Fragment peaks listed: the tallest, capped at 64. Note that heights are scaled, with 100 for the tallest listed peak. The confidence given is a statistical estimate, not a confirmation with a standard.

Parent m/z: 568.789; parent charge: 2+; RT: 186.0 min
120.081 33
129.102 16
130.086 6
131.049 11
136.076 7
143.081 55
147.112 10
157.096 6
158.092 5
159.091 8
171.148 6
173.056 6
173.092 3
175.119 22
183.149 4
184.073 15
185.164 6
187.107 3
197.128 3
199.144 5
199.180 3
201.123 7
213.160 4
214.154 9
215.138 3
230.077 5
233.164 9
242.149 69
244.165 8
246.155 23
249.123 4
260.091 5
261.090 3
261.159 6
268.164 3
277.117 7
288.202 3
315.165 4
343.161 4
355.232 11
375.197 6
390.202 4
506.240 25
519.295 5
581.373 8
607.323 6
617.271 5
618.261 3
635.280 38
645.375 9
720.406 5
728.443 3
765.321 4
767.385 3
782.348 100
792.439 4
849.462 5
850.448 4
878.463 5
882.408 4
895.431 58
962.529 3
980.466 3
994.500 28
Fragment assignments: [(175.119, "y1 +R"), (246.155, "y2 +A"), (375.197, "y3 +E"), (506.240, "y4 +M"), (635.280, "y5 +E"), (782.348, "y6 +F"), (895.431, "y7 +L"), (994.500, "y8 +V"), (143.081, "b1 +[+43.0058]-V"), (242.149, "b2 +V"), (355.232, "b3 +L"), (158.092, "y1-17"), (617.271, "y5-18"), (765.321, "y6-17"), (214.154, "a2"), (185.164, "int VL-28"), (213.160, "int VL"), (233.164, "int LF-28"), (249.123, "int FE-28"), (261.090, "int EM"), (261.159, "int LF"), (277.117, "int FE"), (390.202, "int LFE"), (120.081, "F immonium")]
Suggested sequence: [+43.0058]-VVLFEMEAR
Chance of being right: 99%
Molecular formula: C50H81N13O15S
Matched intensity: 70%
Cleavages seen: 8 of 8
Protein: Copine-3 (CPNE3, O75131)
Position in protein: 140-148
Measured neutral mass: 1135.563 Da

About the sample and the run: Species of origin: Homo sapiens. Sample conditions: run type: fraction series; strain: HEK293; material: cells; dose: 250 µg peptide; fraction: 01. Digested with trypsin. The fragments were produced by HCD.